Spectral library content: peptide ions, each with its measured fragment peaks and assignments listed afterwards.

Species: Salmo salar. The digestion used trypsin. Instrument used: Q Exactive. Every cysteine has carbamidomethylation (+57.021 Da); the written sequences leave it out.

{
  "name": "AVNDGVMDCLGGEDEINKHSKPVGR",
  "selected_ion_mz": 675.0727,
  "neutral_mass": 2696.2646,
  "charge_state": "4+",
  "mzs": [171.112, 175.119, 185.165, 204.134, 210.025, 213.160, 216.098, 230.077, 239.114, 246.127, 257.124, 270.108, 272.123, 276.064, 287.098, 305.181, 316.095, 355.198, 358.172, 369.140, 386.168, 407.105, 428.261, 455.210, 459.140, 501.303, 511.796, 541.611, 546.764, 556.353, 563.268, 568.335, 572.220, 632.344, 632.859, 643.388, 649.820, 657.351, 666.318, 690.372, 710.334, 713.864, 715.003, 719.287, 763.405, 780.446, 783.404, 802.911, 803.412, 811.914, 820.337, 841.357, 868.458, 880.443, 908.543, 948.475, 962.432, 995.465, 1005.983, 1022.585, 1071.509, 1092.521, 1135.669, 1264.718],
  "intensities": [22, 6, 10, 7, 8, 5, 5, 35, 21, 8, 14, 6, 7, 8, 25, 8, 6, 5, 9, 7, 11, 15, 51, 5, 12, 11, 7, 5, 33, 15, 6, 6, 7, 5, 12, 31, 14, 10, 13, 14, 15, 5, 6, 6, 5, 39, 17, 8, 13, 100, 12, 7, 25, 13, 9, 22, 7, 10, 20, 18, 24, 43, 5, 5],
  "assignment": ["b2", "y1", "", "", "", "", "", "int. ND", "", "", "", "", "int. DGV", "int. DC", "int. NDG", "", "", "", "", "", "int. VNDG", "int. MDC", "y4", "", "", "", "y9(2+)", "y15(3+)", "", "y5", "", "y10(2+)", "", "", "y11(2+)", "y6", "", "", "", "y12(2+)", "", "", "", "", "", "y7", "y14(2+)", "y15-H2O(2+)", "y15-H2O(2+) M+1", "y15(2+)", "", "", "y16(2+)", "", "y8", "y17(2+)", "", "", "y18(2+)", "y9", "y19(2+)", "", "y10", "y11"]
}
Posterior probability: 99%

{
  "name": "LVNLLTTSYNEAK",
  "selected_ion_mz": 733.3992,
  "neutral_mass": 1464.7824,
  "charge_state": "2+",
  "mzs": [185.165, 200.139, 213.160, 228.134, 260.139, 265.118, 293.113, 315.130, 327.202, 341.218, 395.264, 406.141, 412.291, 440.285, 444.208, 461.234, 503.292, 508.347, 567.242, 595.232, 606.288, 624.294, 634.334, 640.274, 696.279, 705.371, 711.327, 750.297, 765.354, 795.363, 812.379, 818.454, 877.392, 880.434, 895.414, 896.406, 913.426, 949.489, 982.488, 1008.489, 1026.508, 1139.608, 1241.582, 1253.651],
  "intensities": [56, 36, 41, 21, 17, 39, 27, 9, 100, 27, 10, 14, 16, 19, 8, 20, 8, 6, 2, 3, 3, 18, 27, 3, 8, 78, 24, 2, 2, 2, 33, 32, 3, 19, 6, 8, 87, 23, 2, 7, 56, 10, 6, 15],
  "assignment": ["a2", "y2-H2O", "b2", "int. NL", "", "", "", "int. NEA", "b3", "int. NLL", "", "", "a4", "b4", "y4-NH3", "y4", "", "", "", "", "y5-H2O", "y5", "", "", "", "", "y6", "", "", "", "y7", "", "", "", "y8-H2O", "y8-NH3", "y8", "", "", "y9-H2O", "y9", "", "", ""]
}
Posterior probability: 99%